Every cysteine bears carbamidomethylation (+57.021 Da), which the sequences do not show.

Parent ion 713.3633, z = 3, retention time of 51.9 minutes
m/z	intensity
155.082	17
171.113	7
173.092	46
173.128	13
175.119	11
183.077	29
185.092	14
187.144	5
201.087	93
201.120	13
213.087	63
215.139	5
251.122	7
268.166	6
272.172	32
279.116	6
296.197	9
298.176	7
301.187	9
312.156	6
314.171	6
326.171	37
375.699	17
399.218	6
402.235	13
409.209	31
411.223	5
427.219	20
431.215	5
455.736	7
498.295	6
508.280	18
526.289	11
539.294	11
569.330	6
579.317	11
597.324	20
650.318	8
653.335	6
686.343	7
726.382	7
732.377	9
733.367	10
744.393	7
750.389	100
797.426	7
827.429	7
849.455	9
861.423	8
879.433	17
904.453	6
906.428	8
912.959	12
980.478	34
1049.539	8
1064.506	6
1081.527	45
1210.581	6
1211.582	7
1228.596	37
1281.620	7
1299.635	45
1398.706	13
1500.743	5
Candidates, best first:
1. EALPDLTVAFTTEPNHTGPK | secure, 99%
PTMs: none
Elemental formula: C95H148N24O32
Calculated monoisotopic mass: 2137.0691 Da
Cleavages seen: 14 of 19
Source protein: Oxidoreductase,alpha subunit (FRAAL1051, Q0RRU9)
Order not fixed by the main ion series: E1-A2, D5-T7, G18-K20
Labelled peaks: y(3) 301.187; y(4) 402.235; y(5) 539.294; y(6) 653.335; y(7) 750.389; y(7)++ 375.699; y(8) 879.433; y(9) 980.478; y(10) 1081.527; y(11) 1228.596; y(12) 1299.635; y(12)++ 650.318; y(13) 1398.706; y(17)++ 912.959; b(2) 201.087; b(3) 314.171; b(4) 411.223; y(7)-H2O 732.377; y(7)-NH3 733.367; y(8)-H2O 861.423; y(8)-H2O++ 431.215; y(10)-NH3 1064.506; y(11)-H2O 1210.581; y(12)-H2O 1281.620; y(17)-NH3++ 904.453; b(2)-H2O 183.077; a(2) 173.092; internal GP 155.082; internal VA 171.113; internal PD-CO 185.092; internal LT-CO 187.144; internal PD 213.087; internal LT 215.139; internal LPD 326.171; internal PDLT 427.219; internal PDLTV 526.289; internal PDLTVA 597.324; y(11)-H2O isotope 1211.582

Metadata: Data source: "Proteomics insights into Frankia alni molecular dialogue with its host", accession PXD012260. Material from Frankia alni ACN14a was analysed. The digest was prepared with trypsin. For these measurements the instrument was Q Exactive.